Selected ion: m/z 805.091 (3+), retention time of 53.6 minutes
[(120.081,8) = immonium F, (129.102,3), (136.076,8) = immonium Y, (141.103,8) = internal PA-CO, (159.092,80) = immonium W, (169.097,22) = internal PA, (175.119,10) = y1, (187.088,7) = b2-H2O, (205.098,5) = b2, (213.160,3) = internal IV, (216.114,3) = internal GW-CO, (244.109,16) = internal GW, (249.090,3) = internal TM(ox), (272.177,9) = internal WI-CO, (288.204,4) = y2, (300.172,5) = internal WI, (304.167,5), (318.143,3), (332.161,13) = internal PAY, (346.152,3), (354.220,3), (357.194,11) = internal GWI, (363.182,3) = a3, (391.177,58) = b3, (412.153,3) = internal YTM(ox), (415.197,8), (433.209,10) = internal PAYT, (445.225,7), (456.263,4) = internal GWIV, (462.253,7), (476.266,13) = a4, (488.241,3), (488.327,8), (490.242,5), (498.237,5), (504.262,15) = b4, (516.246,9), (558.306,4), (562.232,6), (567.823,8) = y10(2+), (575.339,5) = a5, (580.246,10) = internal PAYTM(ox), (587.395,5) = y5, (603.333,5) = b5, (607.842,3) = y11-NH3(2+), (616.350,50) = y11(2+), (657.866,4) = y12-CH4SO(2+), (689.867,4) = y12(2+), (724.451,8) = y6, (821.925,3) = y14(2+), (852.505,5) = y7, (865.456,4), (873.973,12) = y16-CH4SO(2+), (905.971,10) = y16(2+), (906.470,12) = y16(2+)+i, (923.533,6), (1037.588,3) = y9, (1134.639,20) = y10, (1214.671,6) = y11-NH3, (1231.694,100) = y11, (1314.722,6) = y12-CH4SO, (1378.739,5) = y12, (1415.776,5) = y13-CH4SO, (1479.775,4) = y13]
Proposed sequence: FGWIVPAYTM(ox)PPNAQHVTVLR (confidence 0.99)
PTMs: oxidation on M10
Formula: C113H169N29O28S
Cleavages seen: 15 of 20
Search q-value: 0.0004
Precursor neutral mass: 2412.251 Da
Residues whose order the peaks leave open: F1-G2, P6-A7, N13-A14, V17-V19

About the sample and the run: The proteins had been digested by trypsin. Spectra were acquired by HCD fragmentation.